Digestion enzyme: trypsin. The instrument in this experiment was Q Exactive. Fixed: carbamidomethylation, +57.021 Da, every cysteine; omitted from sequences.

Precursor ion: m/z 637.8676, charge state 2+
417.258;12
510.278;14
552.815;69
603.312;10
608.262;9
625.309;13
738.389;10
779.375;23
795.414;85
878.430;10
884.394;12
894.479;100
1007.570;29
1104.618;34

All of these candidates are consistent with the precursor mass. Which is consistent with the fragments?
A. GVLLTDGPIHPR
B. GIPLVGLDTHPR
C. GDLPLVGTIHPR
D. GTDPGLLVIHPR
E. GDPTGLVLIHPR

B, sequence GIPLVGLDTHPR.

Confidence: almost certain
Ions assigned: 510.28 y4, 552.82 y10^2+, 625.31 y5, 738.39 y6, 795.41 y7, 894.48 y8, 1007.57 y9, 1104.62 y10